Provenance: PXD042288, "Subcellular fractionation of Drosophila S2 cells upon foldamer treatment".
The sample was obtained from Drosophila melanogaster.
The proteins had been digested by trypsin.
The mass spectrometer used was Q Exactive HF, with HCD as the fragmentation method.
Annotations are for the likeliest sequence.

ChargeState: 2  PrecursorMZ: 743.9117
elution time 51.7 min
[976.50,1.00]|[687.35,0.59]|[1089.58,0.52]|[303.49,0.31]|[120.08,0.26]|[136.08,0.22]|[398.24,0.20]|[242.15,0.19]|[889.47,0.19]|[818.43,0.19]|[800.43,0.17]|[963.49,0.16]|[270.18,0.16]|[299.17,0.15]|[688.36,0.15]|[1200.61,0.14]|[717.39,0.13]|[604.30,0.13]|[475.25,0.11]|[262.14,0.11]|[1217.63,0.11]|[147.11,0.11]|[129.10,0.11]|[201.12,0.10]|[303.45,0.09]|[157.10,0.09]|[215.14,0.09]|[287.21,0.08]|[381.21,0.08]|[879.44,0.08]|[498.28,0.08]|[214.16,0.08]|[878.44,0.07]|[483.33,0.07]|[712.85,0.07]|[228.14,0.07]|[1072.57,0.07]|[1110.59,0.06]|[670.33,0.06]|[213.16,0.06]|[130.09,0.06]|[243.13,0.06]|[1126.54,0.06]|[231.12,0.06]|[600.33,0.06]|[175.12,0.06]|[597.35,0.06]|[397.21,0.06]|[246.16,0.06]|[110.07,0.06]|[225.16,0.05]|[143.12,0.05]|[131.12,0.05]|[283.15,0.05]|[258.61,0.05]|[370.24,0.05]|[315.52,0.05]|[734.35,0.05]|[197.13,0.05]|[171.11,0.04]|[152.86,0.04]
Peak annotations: 147.11 is y(1); 262.14 is y(2); 475.25 is y(4); 604.30 is y(5); 717.39 is y(6); 818.43 is y(7); 889.47 is y(8); 976.50 is y(9); 1089.58 is y(10); 1217.63 is y(11); 157.10 is b(2); 270.18 is b(3); 398.24 is b(4); 130.09 is y(1)-17; 800.43 is y(7)-18; 1200.61 is y(11)-17; 381.21 is b(4)-17; 129.10 is a(2); 143.12 is internal GL-28; 171.11 is internal GL; 197.13 is internal TL-18; 201.12 is internal IS; 214.16 is internal LQ-28; 215.14 is internal TL; 242.15 is internal LQ; 243.13 is internal LE; 299.17 is internal GLQ
Ranking:
1. VGLQISATLENVDK | almost certain
Theoretical neutral mass: 1485.8039 Da | Precursor error: +3.3 ppm | Cleavages seen: 11 of 13 | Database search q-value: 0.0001 | Neutral mass: 1485.809 Da | Order taken from the database: V1-G2, N11-V12